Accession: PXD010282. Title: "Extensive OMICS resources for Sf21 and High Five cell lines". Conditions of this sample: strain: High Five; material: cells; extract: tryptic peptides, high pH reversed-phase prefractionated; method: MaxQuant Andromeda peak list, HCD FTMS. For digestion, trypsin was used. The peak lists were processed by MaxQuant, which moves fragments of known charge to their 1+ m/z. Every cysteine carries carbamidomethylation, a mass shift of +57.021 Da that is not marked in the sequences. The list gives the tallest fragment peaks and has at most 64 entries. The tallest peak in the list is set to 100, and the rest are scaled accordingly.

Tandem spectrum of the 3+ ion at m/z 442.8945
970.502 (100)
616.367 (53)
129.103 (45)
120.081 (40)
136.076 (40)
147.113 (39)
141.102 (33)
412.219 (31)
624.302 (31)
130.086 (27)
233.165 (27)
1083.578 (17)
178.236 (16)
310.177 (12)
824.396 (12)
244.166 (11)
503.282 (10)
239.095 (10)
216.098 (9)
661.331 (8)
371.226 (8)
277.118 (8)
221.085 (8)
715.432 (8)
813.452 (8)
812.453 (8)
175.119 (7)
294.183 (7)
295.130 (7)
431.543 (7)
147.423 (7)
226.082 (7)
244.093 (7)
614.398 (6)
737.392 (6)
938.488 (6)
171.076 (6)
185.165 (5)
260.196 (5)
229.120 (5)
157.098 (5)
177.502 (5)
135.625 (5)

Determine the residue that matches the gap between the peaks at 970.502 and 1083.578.
They sit 113.076 apart, and that matches leucine or isoleucine (L/I) (residue mass 113.084).

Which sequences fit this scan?
NEIFDREIYK
Probability correct: 99%

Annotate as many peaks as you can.
immonium F at 120.081 | y1-H2O at 129.103 | y1-NH3 at 130.086 | immonium Y at 136.076 | y1 at 147.113 | a2 at 216.098 | b2-H2O at 226.082 | b2 at 244.093 | y2 at 310.177 | y6²⁺ at 412.219 | y7 at 970.502 | y8 at 1083.578